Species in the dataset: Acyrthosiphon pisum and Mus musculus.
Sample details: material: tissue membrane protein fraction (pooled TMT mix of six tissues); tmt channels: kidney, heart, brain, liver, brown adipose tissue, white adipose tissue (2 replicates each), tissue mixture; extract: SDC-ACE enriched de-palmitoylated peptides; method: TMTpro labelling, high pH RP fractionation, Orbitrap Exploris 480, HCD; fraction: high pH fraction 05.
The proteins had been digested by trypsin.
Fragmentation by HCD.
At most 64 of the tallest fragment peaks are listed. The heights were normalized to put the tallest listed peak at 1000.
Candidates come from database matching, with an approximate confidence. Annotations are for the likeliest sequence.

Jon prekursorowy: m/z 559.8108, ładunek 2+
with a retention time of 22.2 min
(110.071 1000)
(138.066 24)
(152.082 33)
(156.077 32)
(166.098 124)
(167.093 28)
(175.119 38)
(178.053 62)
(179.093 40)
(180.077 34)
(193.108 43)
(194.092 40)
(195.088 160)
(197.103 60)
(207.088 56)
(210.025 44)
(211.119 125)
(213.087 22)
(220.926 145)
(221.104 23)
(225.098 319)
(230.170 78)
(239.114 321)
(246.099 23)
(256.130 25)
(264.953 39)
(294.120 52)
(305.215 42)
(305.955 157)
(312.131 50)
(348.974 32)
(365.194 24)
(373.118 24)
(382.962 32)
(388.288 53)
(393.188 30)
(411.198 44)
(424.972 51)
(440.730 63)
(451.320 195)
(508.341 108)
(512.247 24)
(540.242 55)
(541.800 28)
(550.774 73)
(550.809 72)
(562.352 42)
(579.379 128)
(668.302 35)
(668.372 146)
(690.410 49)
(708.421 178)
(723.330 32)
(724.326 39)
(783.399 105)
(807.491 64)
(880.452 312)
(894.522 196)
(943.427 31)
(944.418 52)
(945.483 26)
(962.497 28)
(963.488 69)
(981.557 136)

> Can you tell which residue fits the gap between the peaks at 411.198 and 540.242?
Gap 129.044: glutamate (E), residue mass 129.043.

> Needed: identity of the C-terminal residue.
That is lysine (K).

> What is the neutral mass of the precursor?
A neutral mass of 1117.607 Da follows from (m/z − 1.00728) × 2.

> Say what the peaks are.
110.071 → Imm-H
197.103 → a2
207.088 → b2-18
225.098 → b2
294.120 → b3-18
305.215 → whole tag
312.131 → b3
393.188 → b4-18
411.198 → b4
451.320 → y1
512.247 → a5
540.242 → b5
550.809 → p-18^2+
562.352 → y2-17
579.379 → y2
668.302 → b6
690.410 → y3-18
708.421 → y3
807.491 → y4
894.522 → y5
981.557 → y6

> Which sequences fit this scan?
HSSVEQK[TMTpro] (prob. 0.99)

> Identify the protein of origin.
Pyruvate dehydrogenase phosphatase regulatory subunit, mitochondrial (Pdpr, Q7TSQ8, Mus musculus), residues 93 to 99.

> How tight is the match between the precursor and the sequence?
Error +1.6 ppm vs. calculated m/z 559.8099.